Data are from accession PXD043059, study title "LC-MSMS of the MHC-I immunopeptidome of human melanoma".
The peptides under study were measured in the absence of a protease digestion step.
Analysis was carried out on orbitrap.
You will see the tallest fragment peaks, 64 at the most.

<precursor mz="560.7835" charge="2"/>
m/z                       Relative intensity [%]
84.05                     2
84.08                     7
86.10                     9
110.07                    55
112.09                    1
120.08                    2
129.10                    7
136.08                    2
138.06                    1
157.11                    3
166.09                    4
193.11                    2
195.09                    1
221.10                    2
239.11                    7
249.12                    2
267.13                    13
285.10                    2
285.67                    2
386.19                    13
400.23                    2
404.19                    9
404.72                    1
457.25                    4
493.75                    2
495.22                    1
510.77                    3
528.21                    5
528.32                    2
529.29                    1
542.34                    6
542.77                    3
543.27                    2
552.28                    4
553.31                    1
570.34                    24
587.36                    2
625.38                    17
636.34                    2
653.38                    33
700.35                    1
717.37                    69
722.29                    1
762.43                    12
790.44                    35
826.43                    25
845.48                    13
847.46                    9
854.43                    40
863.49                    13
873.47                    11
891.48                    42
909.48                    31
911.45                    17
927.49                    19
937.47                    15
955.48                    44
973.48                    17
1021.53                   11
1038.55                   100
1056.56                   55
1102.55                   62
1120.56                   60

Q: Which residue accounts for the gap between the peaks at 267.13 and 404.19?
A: Subtraction gives 137.06, which matches the residue mass of histidine (H) (137.06).

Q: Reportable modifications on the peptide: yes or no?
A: Yes, modified as follows: oxidation on M7.

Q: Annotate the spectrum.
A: 166.09 is y(1) +F; 267.13 is y(2) +T; 404.19 is y(3) +H; 400.23 is b(4); 457.25 is b(5) +G; 570.34 is b(6) +L; 285.67 is b(6)++; 717.37 is b(7) +M[Oxidation]; 854.43 is b(8) +H; 955.48 is b(9) +T; 249.12 is y(2)-H2O; 386.19 is y(3)-H2O; 553.31 is b(6)-NH3; 653.38 is b(7)-CH4SO; 700.35 is b(7)-NH3; 790.44 is b(8)-CH4SO; 891.48 is b(9)-CH4SO; 937.47 is b(9)-H2O; 542.34 is a(6); 826.43 is a(8); 927.49 is a(9); 1120.56 is parent; 86.10 is immonium L/I; 110.07 is immonium H; 112.09 is immonium R-NH3; 120.08 is immonium F

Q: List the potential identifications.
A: RTAAGLM[Oxidation]HTF, probability 0.99

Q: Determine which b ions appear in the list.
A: b4, b5, b6, b7, b8 and b9.

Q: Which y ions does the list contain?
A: y1, y2 and y3.

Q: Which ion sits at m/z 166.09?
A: The signal at m/z 166.09 corresponds to y(1), namely the last residue (F), charge 1+.

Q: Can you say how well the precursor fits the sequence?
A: The calculated value is m/z 560.7820, and the resulting error is +2.6 ppm.